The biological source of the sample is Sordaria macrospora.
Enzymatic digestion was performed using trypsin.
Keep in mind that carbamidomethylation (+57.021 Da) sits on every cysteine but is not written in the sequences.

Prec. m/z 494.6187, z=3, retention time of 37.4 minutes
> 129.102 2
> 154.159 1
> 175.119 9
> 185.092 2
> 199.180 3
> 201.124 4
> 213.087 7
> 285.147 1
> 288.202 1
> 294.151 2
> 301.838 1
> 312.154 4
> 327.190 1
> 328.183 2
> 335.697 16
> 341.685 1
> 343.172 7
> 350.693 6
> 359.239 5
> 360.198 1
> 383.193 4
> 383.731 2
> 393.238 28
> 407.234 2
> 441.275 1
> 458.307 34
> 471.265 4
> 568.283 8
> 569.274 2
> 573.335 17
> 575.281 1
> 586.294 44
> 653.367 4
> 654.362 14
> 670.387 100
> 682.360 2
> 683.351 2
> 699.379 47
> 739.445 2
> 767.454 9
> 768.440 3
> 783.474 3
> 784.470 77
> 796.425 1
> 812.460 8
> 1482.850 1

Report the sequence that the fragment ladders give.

The neutral mass calculated from the precursor m/z 494.6187 and charge 3+ is 1480.834 Da.

y-ion series, C-terminus onward, starting at 19.018 (water plus a proton):
y1 175.119: +156.101 = R
y2 288.202: +113.083 = L/I
y3 359.239: +71.037 = A
y4 458.307: +99.068 = V
y5 573.335: +115.028 = D
y6 670.387: +97.052 = P
y7 783.474: +113.087 = L/I
Remaining mass between the last y ion and MH+: 698.37 = a gap, left open

b-ion series, N-terminus onward, starting at 1.007 (a proton):
b 343.172: +342.165 = possibly R + W
b 471.265: +128.093 = K
b 586.294: +115.029 = D
b 699.379: +113.085 = L/I
b 812.460: +113.081 = L/I

Result: <342.165>KDLLPDVALR, incomplete where a mass is shown. L = Leu or Ile.

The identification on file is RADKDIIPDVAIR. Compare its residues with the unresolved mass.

342.165 = RAD (calculated 342.165)
Peptide mass: 1480.836 Da (calculated).

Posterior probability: 99%
Identified fragments: 670.387: y6, 784.470: a7, 699.379: b6, 586.294: b5, 458.307: y4, 573.335: y5, 335.697: y6^2+, 654.362: b12^2+, 175.119: y1, 812.460: b7, 568.283: b5-18, 213.087: internal PD, 343.172: b3, 359.239: y3, 471.265: b4, 383.193: internal PDVA, 312.154: internal PDV, 653.367: y6-17, 783.474: y7, 185.092: internal PD-28, 288.202: y2